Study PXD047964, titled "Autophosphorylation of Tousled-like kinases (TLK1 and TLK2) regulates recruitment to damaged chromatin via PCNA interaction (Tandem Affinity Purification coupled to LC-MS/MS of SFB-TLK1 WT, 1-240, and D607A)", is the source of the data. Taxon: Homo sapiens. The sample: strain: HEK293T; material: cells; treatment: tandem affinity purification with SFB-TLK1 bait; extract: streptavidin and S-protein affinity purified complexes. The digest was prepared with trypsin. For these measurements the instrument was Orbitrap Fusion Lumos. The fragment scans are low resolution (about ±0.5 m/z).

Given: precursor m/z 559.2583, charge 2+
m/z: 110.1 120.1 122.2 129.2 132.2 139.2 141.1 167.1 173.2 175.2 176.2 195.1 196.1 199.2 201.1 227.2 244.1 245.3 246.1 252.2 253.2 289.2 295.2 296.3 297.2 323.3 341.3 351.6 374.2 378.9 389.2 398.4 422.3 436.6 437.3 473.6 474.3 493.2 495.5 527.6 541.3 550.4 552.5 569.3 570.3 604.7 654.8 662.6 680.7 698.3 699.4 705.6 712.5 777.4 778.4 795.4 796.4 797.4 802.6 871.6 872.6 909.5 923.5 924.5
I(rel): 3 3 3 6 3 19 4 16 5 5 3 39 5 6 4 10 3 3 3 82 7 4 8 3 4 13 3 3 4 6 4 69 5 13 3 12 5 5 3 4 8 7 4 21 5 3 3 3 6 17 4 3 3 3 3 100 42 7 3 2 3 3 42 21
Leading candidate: HGQDFPGTMK
ID confidence: 0.80
Not ruled out: nothing close
Assignments:
m/z 795.4: y7
m/z 398.4: y7^2
m/z 923.5: y8
m/z 195.1: b2
m/z 323.3: b3
m/z 129.2: y1-18
m/z 777.4: y7-18
m/z 167.1: a2
m/z 295.2: a3
m/z 120.1: Imm-F
m/z 796.4: y7+i
m/z 924.5: y8+i